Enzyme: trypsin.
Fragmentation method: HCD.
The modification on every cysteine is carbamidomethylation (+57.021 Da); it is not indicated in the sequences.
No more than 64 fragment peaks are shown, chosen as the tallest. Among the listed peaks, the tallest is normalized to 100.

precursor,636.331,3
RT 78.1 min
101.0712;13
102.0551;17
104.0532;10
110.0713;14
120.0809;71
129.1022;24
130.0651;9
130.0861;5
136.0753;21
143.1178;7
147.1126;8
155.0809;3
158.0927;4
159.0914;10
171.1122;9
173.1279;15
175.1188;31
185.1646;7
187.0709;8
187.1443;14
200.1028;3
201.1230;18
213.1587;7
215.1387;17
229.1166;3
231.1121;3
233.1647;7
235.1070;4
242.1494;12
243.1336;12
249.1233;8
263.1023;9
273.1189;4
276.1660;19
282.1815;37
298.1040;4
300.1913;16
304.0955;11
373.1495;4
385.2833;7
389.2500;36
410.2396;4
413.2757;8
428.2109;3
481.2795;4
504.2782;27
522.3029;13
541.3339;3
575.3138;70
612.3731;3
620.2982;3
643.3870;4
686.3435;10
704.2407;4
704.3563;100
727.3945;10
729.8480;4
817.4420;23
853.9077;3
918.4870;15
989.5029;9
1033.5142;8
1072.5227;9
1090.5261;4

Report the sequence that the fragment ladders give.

The precursor is at m/z 636.331, its charge is 3+, and its neutral mass is 1905.971 Da.

y ions, from the C-terminus, starting at water plus a proton (19.018):
y1 175.1188: +156.1010 = R
y2 276.1660: +101.0472 = T
y3 389.2500: +113.0840 = L/I
y4 504.2782: +115.0282 = D
y5 575.3138: +71.0356 = A
y6 704.3563: +129.0425 = E
y7 817.4420: +113.0857 = L/I
y8 918.4870: +101.0450 = T
y9 1033.5142: +115.0272 = D
What is left from the last y ion to MH+: 873.46 = residues left unassigned

Reading from the N-terminal end, the b series starts at a proton (1.007):
b2 201.1230: +200.1157 = a gap that could be L/I + S, or T + V
b3 300.1913: +99.0683 = V
b4 413.2757: +113.0844 = L/I
b5 541.3339: +128.0582 = Q
b6 612.3731: +71.0392 = A
b7 727.3945: +115.0214 = D

Given the precursor mass, the b ion at 727.3945 and the y ion at 1033.5142 break bonds that are 147.08 apart: F

Sequence with mass gaps: <gap 200.1157>VLQADFDTLEADLTR. Read L as L or I.

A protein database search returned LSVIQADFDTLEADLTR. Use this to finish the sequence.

200.1157: LS, 200.116 by calculation
Peptide mass: 1905.968 Da (calculated).

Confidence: secure, 99%
Identified fragments:
101.0712,imm. Q
102.0551,imm. E
120.0809,imm. F
158.0927,y1-NH3+
173.1279,a2+
175.1188,y1+
185.1646,int. VI-CO
187.0709,int. AD
187.1443,int. TL-CO
200.1028,int. QA
201.1230,b2+
213.1587,int. VI
215.1387,int. TL
229.1166,int. DL
235.1070,int. DF-CO
242.1494,int. IQ
243.1336,int. LE
263.1023,int. DF
276.1660,y2+
282.1815,b3-H2O+
300.1913,b3+
385.2833,a4+
389.2500,y3+
413.2757,b4+
428.2109,int. IQAD
504.2782,y4+
541.3339,b5+
575.3138,y5+
612.3731,b6+
686.3435,y6-H2O+
704.3563,y6+
727.3945,b7+
817.4420,y7+
918.4870,y8+
1033.5142,y9+
1072.5227,b10-H2O+